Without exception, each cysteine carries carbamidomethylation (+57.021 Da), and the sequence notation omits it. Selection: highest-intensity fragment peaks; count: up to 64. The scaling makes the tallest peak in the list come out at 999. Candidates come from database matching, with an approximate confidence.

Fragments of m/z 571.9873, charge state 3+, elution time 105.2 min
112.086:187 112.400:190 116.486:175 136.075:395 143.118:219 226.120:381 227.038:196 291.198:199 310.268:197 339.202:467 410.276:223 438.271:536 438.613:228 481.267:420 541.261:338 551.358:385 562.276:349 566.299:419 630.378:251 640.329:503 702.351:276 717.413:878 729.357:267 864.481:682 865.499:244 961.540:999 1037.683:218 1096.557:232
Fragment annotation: {"y6": 630.378, "y7 +S": 717.413, "y8 +F": 864.481, "y9 +P": 961.540, "y9 2+": 481.267, "b6": 541.261, "b7 +V": 640.329, "int PGA": 226.120, "int PGAL": 339.202, "int PGALV": 438.271, "int PGALVI": 551.358}
Suggested sequence: SDPGALVIPFSGALELK
ID confidence: very likely
Modified residues: none
Elemental formula: C79H128N18O24
Theoretical neutral mass: 1712.9349 Da
Explained intensity: 58%
Protein match: Obg-like ATPase 1 (Ola1, A0JPJ7)
Species: Rattus norvegicus
Observed mass: 1712.940 Da
Residues the ladder does not order: S1-L6, G12-K17

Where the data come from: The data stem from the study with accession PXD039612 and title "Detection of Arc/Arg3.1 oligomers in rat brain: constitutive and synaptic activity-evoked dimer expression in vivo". The sample comes from Rattus norvegicus. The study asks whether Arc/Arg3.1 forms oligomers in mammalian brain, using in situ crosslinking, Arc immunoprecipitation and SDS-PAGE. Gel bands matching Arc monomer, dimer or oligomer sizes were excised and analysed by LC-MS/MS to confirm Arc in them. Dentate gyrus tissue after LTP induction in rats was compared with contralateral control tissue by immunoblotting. Cleavage enzyme: trypsin. Instrument: Orbitrap Exploris 480, HCD.